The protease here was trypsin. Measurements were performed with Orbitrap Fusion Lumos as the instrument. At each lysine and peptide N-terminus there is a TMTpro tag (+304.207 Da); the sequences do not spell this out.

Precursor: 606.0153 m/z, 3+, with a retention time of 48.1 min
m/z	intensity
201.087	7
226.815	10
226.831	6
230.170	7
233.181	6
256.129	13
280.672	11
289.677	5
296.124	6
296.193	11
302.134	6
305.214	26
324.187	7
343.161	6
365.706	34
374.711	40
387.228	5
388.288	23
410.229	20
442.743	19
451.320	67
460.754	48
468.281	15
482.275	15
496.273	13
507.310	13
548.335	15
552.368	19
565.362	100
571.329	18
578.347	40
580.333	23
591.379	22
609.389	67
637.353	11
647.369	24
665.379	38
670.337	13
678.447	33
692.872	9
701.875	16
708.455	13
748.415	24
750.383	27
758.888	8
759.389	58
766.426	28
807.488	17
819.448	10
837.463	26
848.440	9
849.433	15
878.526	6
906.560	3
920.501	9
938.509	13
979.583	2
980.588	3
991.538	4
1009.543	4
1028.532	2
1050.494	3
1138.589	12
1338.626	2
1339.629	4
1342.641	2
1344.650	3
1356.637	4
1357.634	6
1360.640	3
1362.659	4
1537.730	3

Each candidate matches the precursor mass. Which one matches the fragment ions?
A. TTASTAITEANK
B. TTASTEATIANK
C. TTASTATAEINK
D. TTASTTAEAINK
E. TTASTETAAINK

C; TTASTATAEINK. For the b and y ions, the match counts are 8 for A, 6 for B, 14 for C, 10 for D and 8 for E.

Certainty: confident, 99%
Fragment assignments:
451.320	y(1)
565.362	y(2)
678.447	y(3)
807.488	y(4)
878.526	y(5)
979.583	y(6)
507.310	b(2)
578.347	b(3)
665.379	b(4)
766.426	b(5)
837.463	b(6)
938.509	b(7)
1009.543	b(8)
1138.589	b(9)
548.335	y(2)-NH3
647.369	b(4)-H2O
748.415	b(5)-H2O
819.448	b(6)-H2O
920.501	b(7)-H2O
991.538	b(8)-H2O
201.087	int AE
302.134	int TAE
305.214	intact tag